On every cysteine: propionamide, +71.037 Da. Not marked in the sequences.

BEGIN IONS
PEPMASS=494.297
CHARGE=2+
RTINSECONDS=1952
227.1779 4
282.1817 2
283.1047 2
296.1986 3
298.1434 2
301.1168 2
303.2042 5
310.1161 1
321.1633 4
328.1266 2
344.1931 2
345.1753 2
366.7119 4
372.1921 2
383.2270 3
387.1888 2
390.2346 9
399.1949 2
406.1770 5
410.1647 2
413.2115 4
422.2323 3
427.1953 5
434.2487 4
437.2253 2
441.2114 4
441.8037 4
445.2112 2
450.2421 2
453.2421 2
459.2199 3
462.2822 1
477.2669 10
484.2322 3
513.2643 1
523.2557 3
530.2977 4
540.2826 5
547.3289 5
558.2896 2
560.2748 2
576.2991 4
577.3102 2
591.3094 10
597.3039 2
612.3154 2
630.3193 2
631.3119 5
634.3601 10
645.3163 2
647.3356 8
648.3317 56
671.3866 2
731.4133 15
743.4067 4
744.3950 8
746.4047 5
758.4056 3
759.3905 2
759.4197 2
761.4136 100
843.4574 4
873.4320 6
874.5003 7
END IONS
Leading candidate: LIIGNSSVGK
Assignment confidence: 50%
Could also be: LLIGNSSVGK, 50%
Annotation (best match): 227.1779 b2, 303.2042 y3, 390.2346 y4, 477.2669 y5, 591.3094 y6, 630.3193 y7-H2O, 648.3317 y7, 743.4067 y8-H2O, 744.3950 y8-NH3, 761.4136 y8, 874.5003 y9

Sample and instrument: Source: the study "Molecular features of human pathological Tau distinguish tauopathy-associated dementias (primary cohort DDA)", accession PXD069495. In terms of species, the sample is from Homo sapiens. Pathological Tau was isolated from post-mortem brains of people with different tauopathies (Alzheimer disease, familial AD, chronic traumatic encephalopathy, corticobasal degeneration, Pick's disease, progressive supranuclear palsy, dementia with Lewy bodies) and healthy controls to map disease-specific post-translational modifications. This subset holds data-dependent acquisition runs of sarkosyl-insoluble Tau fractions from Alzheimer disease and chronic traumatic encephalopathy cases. Experimental condition: material: cerebral cortex; clinical group: chronic traumatic encephalopathy; extract: sarkosyl-insoluble fraction. Enzyme used for proteolysis: trypsin. Instrument = timsTOF Pro.